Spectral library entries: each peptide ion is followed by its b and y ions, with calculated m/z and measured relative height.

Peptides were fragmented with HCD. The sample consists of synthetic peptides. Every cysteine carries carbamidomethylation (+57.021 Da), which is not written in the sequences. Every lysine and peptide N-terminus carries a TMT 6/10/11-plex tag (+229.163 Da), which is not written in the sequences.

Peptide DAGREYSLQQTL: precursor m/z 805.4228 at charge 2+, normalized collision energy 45
mz=345.1971 int=999 (b1)
mz=132.1019 int=350 (y1)
mz=416.2343 int=340 (b2)
mz=504.7510 int=320 (b7++)
mz=473.2557 int=300 (b3)
mz=625.3223 int=300 (b9++)
mz=233.1496 int=240 (y2)
mz=561.2931 int=130 (b8++)
mz=461.2350 int=100 (b6++)
mz=629.3568 int=90 (b4)
mz=1265.6484 int=90 (y11)
mz=1008.4948 int=80 (b7)
mz=689.3516 int=70 (b10++)
mz=758.3994 int=60 (b5)
mz=1121.5789 int=60 (b8)
mz=981.4888 int=50 (y8)
mz=921.4628 int=40 (b6)
mz=1249.6375 int=40 (b9)
mz=633.3279 int=20 (y11++)
mz=1194.6113 int=20 (y10)

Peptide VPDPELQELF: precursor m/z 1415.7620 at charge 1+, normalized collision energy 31
mz=541.3184 int=999 (b3)
mz=329.2386 int=380 (b1)
mz=1137.5989 int=200 (b8)
mz=767.4137 int=160 (b5)
mz=1087.5306 int=140 (y9)
mz=1008.5563 int=120 (b7)
mz=880.4977 int=110 (b6)
mz=1250.6830 int=110 (b9)
mz=875.4509 int=100 (y7)
mz=426.2914 int=20 (b2)

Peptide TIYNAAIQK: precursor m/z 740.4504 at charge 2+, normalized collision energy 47
mz=331.2179 int=999 (b1)
mz=444.3019 int=420 (b2)
mz=376.2757 int=410 (y1)
mz=721.4082 int=290 (b4)
mz=504.3343 int=210 (y2)
mz=607.3653 int=190 (b3)
mz=792.4453 int=190 (b5)
mz=863.4824 int=100 (b6)
mz=617.4184 int=80 (y3)
mz=688.4555 int=50 (y4)
mz=759.4926 int=30 (y5)
mz=976.5665 int=20 (b7)
mz=873.5355 int=10 (y6)
mz=1036.5989 int=10 (y7)

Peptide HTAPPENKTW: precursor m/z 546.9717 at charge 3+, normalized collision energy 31
mz=539.3139 int=999 (b3)
mz=550.8005 int=889 (y7++)
mz=1003.5410 int=270 (y6)
mz=468.2768 int=210 (b2)
mz=777.4457 int=170 (y4)
mz=667.3851 int=150 (b8++)
mz=502.2741 int=130 (y6++)
mz=906.4882 int=100 (y5)
mz=270.1606 int=90 (b3++)
mz=367.2291 int=90 (b1)
mz=306.1448 int=80 (y2)
mz=663.4027 int=80 (y3)
mz=318.6870 int=70 (b4++)
mz=205.0972 int=50 (y1)
mz=717.9089 int=50 (b9++)
mz=234.6420 int=40 (b2++)
mz=1100.5938 int=30 (y7)
mz=431.7346 int=20 (b6++)
mz=862.4620 int=20 (b6)
mz=636.3667 int=10 (b4)

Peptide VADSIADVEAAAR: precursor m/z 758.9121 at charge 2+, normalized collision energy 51
mz=175.1190 int=999 (y1)
mz=515.3027 int=779 (b3)
mz=602.3347 int=659 (b4)
mz=329.2386 int=450 (b1)
mz=388.2303 int=430 (y4)
mz=616.3413 int=380 (y6)
mz=901.4828 int=340 (b7)
mz=715.4188 int=200 (b5)
mz=400.2757 int=190 (b2)
mz=246.1561 int=140 (y2)
mz=317.1932 int=110 (y3)
mz=786.4559 int=70 (b6)
mz=1002.5214 int=60 (y10)
mz=517.2729 int=50 (y5)
mz=802.4053 int=20 (y8)
mz=1000.5513 int=20 (b8)
mz=731.3682 int=10 (y7)
mz=915.4894 int=10 (y9)

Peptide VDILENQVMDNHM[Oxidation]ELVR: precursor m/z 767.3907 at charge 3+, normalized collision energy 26
mz=799.4763 int=999 (b5)
mz=670.4337 int=935 (b4)
mz=1160.5187 int=580 (y9)
mz=175.1190 int=548 (y1)
mz=557.3496 int=516 (b3)
mz=1041.5778 int=451 (b7)
mz=580.7630 int=419 (y9++)
mz=444.2656 int=322 (b2)
mz=913.5192 int=322 (b6)
mz=387.2714 int=258 (y3)
mz=630.2972 int=258 (y10++)
mz=457.7293 int=226 (y7++)
mz=516.3140 int=226 (y4)
mz=751.3480 int=226 (y12++)
mz=1029.4781 int=226 (y8)
mz=663.3494 int=193 (y5)
mz=274.1874 int=161 (y2)
mz=819.4114 int=161 (b12++)
mz=1063.5266 int=161 (b16++)
mz=1140.6462 int=161 (b8)
mz=1259.5872 int=161 (y10)
mz=515.2427 int=129 (y8++)
mz=957.4504 int=129 (b14++)
mz=1013.9924 int=129 (b15++)
mz=329.2386 int=97 (b1)
mz=400.7078 int=97 (y6++)
mz=694.3265 int=97 (y11++)
mz=892.9291 int=97 (b13++)
mz=815.8693 int=64 (y13++)
mz=928.9533 int=64 (y15++)
mz=1386.7136 int=64 (b10)
mz=986.4668 int=32 (y16++)
mz=1271.6866 int=32 (b9)
mz=1500.7566 int=32 (b11)